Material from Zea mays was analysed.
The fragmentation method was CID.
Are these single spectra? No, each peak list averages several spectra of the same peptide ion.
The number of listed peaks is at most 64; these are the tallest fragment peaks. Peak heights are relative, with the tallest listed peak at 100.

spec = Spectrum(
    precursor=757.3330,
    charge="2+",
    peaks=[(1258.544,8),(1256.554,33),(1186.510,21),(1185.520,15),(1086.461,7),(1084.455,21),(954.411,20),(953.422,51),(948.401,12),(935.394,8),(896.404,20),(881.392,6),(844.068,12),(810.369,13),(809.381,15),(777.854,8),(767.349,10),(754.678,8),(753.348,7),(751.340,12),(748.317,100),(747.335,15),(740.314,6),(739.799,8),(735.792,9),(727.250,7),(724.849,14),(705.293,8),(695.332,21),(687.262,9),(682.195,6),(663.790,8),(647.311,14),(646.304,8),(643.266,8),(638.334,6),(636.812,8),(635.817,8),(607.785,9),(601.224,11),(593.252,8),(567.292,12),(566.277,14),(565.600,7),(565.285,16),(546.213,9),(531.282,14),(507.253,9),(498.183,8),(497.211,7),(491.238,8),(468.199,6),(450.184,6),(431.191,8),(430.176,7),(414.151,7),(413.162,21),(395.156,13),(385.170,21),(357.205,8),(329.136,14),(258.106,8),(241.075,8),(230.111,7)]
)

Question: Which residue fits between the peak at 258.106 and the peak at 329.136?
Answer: They sit 71.030 apart, and that matches alanine (A) (residue mass 71.037).

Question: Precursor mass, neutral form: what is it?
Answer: From (m/z − 1.00728) × 2 we get 1512.651 Da.

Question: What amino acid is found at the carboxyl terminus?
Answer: Arginine (R).

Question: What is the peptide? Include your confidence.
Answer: QEATMGSYDQEVR, almost certain

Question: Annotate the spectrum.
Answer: 531.282 = y4 | 646.304 = y5 | 809.381 = y6 | 896.404 = y7 | 953.422 = y8 | 1084.455 = y9 | 1185.520 = y10 | 593.252 = y10 2+ | 1256.554 = y11 | 258.106 = b2 | 329.136 = b3 | 430.176 = b4 | 705.293 = b7 | 935.394 = y8-H2O | 468.199 = y8-H2O 2+ | 241.075 = b2-NH3 | 413.162 = b4-NH3 | 601.224 = b6-NH3 | 687.262 = b7-H2O | 230.111 = a2 | 748.317 = prec-H2O 2+ | 954.411 = y8 iso1 | 1186.510 = y10 iso1